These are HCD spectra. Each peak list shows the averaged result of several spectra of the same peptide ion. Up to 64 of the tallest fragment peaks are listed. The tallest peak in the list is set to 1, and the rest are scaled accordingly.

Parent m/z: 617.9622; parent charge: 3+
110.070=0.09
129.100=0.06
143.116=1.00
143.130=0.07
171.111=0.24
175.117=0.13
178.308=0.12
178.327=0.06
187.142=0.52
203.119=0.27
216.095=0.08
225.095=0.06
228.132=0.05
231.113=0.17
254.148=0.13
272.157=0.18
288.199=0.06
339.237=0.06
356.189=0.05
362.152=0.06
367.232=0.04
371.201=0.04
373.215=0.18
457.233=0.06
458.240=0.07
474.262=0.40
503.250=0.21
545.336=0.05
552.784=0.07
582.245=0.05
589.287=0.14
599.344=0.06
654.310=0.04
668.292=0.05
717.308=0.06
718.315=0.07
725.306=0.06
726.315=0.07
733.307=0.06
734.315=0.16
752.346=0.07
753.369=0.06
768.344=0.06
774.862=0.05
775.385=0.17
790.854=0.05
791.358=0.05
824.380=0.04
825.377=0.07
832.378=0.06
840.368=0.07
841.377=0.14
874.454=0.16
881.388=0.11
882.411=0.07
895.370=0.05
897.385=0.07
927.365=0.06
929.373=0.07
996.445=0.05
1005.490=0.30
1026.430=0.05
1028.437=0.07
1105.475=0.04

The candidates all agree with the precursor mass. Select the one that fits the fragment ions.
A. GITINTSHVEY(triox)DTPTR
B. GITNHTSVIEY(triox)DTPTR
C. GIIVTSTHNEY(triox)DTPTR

A, peptide GITINTSHVEY(triox)DTPTR.

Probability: 99%
What each peak is: y1 at 175.117 | y3 at 373.215 | y4 at 474.262 | y5 at 589.287 | y7 at 929.373 | y8 at 1028.437 | y12++ at 734.315 | y13++ at 790.854 | y14++ at 841.377 | b2 at 171.111 | b3 at 272.157 | y3-NH3 at 356.189 | y4-NH3 at 457.233 | y11-H2O++ at 668.292 | y12-H2O++ at 725.306 | y14-H2O++ at 832.378 | b3-H2O at 254.148 | b4-H2O at 367.232 | a2 at 143.116 | NT internal at 216.095 | SH internal at 225.095 | IN internal at 228.132 | immonium H at 110.070 | y13++ M+1 at 791.358